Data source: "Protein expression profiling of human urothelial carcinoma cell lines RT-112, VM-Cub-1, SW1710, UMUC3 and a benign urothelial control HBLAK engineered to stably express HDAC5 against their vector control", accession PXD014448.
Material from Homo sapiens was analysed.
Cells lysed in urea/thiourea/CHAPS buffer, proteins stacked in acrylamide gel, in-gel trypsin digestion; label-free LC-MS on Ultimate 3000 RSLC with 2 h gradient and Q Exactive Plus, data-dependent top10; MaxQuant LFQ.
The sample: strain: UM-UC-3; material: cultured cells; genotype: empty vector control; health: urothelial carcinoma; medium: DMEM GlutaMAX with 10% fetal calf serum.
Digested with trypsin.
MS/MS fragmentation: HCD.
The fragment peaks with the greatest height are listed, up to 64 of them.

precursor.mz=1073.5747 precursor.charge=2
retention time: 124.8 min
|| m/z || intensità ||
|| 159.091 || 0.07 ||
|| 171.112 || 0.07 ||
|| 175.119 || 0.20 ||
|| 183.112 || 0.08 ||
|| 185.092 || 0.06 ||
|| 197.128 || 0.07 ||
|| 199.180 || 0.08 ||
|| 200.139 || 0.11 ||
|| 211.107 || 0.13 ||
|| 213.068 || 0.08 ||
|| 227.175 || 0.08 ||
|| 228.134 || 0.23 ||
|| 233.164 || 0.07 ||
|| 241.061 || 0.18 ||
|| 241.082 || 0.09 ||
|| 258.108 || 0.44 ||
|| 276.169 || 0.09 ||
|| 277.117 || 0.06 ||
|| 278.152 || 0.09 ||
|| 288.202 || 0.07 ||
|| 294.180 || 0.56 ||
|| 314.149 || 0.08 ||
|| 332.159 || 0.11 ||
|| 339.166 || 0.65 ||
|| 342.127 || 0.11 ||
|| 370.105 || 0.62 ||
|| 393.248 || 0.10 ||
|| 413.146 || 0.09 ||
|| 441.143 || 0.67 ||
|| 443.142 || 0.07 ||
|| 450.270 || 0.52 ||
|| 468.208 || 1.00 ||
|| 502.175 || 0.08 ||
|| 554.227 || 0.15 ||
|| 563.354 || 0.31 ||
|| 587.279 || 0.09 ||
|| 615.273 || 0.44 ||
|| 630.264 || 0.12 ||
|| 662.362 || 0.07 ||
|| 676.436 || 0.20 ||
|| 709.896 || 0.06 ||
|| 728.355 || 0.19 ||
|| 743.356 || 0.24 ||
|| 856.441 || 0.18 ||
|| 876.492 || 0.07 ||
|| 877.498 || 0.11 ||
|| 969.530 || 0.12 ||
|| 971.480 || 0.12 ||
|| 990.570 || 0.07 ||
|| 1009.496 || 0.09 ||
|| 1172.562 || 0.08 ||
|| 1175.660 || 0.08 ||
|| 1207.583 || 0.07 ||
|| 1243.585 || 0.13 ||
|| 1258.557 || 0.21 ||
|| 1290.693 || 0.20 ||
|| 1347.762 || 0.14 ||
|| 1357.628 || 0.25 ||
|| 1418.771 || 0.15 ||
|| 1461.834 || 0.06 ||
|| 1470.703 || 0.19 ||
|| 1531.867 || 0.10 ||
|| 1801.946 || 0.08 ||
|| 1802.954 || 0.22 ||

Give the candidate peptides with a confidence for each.
(pyro)-QVQEFLKDGDDVIIIGVFK, probability 0.99

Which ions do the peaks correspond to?
171.112 (IG internal) | 183.112 (a2) | 199.180 (II-CO internal) | 200.139 (VQ-CO internal) | 211.107 (b2) | 227.175 (II internal) | 228.134 (VQ internal) | 258.108 (QE internal) | 276.169 (y2-H2O) | 277.117 (EF internal) | 294.180 (y2) | 339.166 (b3) | 393.248 (y3) | 450.270 (y4) | 468.208 (b4) | 563.354 (y5) | 587.279 (a5) | 615.273 (b5) | 676.436 (y6) | 709.896 (y13(2+)) | 728.355 (b6) | 856.441 (b7) | 971.480 (b8) | 1175.660 (y11) | 1258.557 (b11) | 1290.693 (y12) | 1357.628 (b12) | 1418.771 (y13) | 1470.703 (b13) | 1531.867 (y14)

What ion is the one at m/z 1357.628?
m/z 1357.628 corresponds to b12, i.e. the first 12 residues (QVQEFLKDGDDV), charge 1+.

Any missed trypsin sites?
Cleavage did not occur after K7; the total is 1.

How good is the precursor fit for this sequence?
A theoretical m/z of 1073.5752 puts the error at -0.4 ppm.